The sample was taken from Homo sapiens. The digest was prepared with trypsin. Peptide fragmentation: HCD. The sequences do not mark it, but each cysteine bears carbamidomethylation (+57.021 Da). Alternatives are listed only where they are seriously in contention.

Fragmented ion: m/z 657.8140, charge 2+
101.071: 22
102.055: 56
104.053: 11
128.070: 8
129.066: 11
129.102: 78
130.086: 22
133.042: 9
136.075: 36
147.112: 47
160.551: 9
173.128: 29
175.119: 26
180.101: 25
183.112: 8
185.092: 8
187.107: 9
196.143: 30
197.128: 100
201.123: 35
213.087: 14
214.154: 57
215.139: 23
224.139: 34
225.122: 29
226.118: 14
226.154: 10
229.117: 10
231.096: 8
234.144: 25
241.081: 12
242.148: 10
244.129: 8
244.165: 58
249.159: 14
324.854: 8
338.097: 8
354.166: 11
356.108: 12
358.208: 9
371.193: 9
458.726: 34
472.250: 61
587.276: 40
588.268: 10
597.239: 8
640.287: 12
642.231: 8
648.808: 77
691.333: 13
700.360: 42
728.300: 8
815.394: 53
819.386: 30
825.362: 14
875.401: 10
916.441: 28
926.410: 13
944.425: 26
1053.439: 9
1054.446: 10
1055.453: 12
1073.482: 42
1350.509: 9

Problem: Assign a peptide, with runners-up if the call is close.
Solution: {"QLEEDLDNNPK": "99%"}

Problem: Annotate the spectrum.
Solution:
101.071 a1
102.055 imm. E
129.102 y1-18
130.086 y1-17
147.112 y1
201.123 internal-DL-28
214.154 a2
224.139 b2-18
225.122 b2-17
226.154 y2-18
229.117 internal-DL
242.148 b2
244.165 y2
354.166 b3-17
358.208 y3
371.193 b3
472.250 y4
587.276 y5
648.808 parent-18^2+
700.360 y6
815.394 y7
825.362 b7-18
926.410 y8-18
944.425 y8
1053.439 b9-18
1054.446 b9-18 13C
1055.453 y9-18
1073.482 y9

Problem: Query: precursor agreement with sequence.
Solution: The m/z calculates to 657.8122, so the error is +2.7 ppm.

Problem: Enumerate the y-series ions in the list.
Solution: y1, y2, y3, y4, y5, y6, y7, y8 and y9.

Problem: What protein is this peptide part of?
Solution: Dynein heavy chain domain-containing protein 1 (DNHD1, Q96M86), residues 678 to 688.